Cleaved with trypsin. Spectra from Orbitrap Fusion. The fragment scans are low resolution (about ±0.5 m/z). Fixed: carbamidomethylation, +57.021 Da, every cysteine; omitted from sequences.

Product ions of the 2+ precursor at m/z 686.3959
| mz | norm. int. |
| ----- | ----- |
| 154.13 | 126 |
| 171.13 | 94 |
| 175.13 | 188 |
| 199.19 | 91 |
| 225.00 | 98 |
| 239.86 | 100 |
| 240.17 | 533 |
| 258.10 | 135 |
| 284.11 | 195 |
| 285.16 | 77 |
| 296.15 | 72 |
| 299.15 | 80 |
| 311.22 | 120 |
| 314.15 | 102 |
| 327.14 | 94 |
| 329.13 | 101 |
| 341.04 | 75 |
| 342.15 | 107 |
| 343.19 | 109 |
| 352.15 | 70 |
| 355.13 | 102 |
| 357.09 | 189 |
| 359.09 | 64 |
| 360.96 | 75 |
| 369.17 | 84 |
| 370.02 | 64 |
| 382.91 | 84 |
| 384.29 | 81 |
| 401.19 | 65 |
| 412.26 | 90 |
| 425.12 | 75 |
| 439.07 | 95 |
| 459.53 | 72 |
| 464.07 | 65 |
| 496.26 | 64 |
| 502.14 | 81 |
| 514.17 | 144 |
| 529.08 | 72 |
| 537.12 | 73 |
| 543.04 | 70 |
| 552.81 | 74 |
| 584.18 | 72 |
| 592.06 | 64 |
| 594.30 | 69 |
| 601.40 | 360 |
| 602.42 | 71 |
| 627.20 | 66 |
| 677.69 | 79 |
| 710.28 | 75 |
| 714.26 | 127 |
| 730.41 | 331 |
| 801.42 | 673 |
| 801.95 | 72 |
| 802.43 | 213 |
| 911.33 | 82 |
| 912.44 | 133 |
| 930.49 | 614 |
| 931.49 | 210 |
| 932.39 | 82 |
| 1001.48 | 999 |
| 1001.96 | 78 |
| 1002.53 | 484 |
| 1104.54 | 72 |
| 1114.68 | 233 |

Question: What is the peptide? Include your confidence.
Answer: GSLLAEAESLLLR
Estimated probability: 99%

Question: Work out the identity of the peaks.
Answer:
y1 175.13
b3-H2O 240.17
b3 258.10
a4 343.19
y3-NH3 384.29
y4-H2O 496.26
y5 601.40
y5 iso1 602.42
y6 730.41
y7 801.42
y8-H2O 912.44
y8 930.49
y8 iso1 931.49
y9 1001.48
y10 1114.68

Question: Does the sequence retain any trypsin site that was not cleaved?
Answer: The peptide contains none.